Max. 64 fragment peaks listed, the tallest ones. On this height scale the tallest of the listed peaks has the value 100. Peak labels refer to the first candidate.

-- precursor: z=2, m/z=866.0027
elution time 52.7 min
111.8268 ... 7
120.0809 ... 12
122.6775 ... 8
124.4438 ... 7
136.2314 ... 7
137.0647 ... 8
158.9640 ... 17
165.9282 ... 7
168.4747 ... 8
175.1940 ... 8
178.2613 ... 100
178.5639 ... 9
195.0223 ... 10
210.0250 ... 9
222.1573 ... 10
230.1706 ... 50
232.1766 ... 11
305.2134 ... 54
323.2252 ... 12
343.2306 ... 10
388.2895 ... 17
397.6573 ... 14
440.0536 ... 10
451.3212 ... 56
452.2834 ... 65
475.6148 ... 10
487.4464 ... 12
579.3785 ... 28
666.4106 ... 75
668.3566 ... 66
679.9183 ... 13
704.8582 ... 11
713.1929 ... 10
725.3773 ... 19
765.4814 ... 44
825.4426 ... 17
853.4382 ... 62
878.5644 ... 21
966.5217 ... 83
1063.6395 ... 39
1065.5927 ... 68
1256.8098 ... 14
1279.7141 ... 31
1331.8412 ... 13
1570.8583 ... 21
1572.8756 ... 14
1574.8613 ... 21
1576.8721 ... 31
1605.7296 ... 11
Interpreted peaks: 451.3212 -> y1, 579.3785 -> y2, 666.4106 -> y3, 765.4814 -> y4, 878.5644 -> y5, 1063.6395 -> y7, 1279.7141 -> y9, 452.2834 -> b1, 668.3566 -> b3, 725.3773 -> b4, 853.4382 -> b5, 966.5217 -> b6, 1065.5927 -> b7, 825.4426 -> a5, 120.0809 -> imm. F, 305.2134 -> whole tag
Ranking:
- [+304.2071]-FTDGQLVSQK[+304.2071] - 0.99
PTMs: a TMTpro tag on the N-terminus and a TMTpro tag on K10
Precursor error: +2.8 ppm
Share of listed intensity explained: 59%
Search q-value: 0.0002
Taxon: Mus musculus
Neutral mass: 1729.991 Da
Residues whose order the peaks leave open: T2-D3

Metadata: The sample material stems from Mus musculus. Peptides were produced with trypsin as the protease. Mass spectrometer Orbitrap Fusion Lumos, fragmentation HCD.